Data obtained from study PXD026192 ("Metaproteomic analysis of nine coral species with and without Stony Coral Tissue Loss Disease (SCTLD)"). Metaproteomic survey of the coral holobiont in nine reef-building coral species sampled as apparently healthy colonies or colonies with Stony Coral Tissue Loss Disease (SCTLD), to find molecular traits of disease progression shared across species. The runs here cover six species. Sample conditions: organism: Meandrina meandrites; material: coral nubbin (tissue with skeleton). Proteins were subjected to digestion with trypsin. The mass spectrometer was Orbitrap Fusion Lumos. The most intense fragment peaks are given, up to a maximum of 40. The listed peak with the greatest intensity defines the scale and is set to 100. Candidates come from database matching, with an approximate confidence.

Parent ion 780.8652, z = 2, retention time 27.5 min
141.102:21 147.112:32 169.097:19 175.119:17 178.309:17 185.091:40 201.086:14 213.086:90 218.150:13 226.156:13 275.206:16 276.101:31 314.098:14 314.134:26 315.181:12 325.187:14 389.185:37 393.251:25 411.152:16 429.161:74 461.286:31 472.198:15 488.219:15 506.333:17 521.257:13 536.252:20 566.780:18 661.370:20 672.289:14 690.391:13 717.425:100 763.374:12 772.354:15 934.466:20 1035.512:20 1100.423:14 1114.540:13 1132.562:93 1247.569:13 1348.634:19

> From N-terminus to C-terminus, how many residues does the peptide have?
Its length is 14 residues.

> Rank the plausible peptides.
PDTDPTASDAEWKK
Match probability: 0.99

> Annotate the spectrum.
147.112 is y(1), 185.091 is a(2), 201.086 is internal AE, 213.086 is b(2), 275.206 is y(2), 314.134 is b(3), 315.181 is internal WK, 411.152 is b(4)-H2O, 429.161 is b(4), 461.286 is y(3), 566.780 is y(10)++, 661.370 is y(5), 772.354 is parent-NH3++, 934.466 is y(8), 1035.512 is y(9), 1100.423 is b(11), 1114.540 is y(10)-H2O, 1132.562 is y(10), 1247.569 is y(11), 1348.634 is y(12)

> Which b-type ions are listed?
b2, b3, b4 and b11.

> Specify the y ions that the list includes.
y1, y2, y3, y5, y8, y9, y10, y11 and y12.

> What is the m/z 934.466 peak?
Peak m/z 934.466 -> y(8): the last 8 residues (ASDAEWKK), charge 1+.

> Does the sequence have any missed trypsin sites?
1 in total, after K13.